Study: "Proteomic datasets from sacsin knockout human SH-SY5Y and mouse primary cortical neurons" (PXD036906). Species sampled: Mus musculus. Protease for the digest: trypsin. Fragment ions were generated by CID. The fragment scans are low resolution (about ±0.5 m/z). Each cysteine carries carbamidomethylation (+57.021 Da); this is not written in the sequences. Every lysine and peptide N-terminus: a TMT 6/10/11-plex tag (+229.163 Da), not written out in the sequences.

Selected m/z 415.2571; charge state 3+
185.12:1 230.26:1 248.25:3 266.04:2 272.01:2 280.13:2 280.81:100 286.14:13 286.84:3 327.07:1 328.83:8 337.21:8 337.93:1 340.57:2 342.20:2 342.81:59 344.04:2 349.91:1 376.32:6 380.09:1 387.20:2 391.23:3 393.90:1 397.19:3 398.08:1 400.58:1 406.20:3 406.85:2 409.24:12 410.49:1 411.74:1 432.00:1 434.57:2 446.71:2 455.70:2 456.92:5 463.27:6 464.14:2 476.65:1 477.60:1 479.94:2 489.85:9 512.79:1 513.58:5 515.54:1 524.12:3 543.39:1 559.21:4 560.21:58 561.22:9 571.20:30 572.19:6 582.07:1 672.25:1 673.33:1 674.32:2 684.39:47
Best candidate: FGHIPSK, near certain, 99%
PTMs: only the fixed ones; Monoisotopic mass: 1242.7490 Da; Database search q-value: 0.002; Protein's organism: Mus musculus; Observed mass: 1242.749 Da; Stretches of unproven order: F1-H3
Assignments: 376.32 = y1+; 463.27 = y2+; 560.21 = y3+; 280.81 = y3++; 337.21 = y4++; 571.20 = b3+; 286.14 = b3++; 684.39 = b4+; 342.81 = b4++; 391.23 = b5++; 409.24 = prec-H2O+++; 464.14 = y2+ M+1; 561.22 = y3+ M+1; 572.19 = b3+ M+1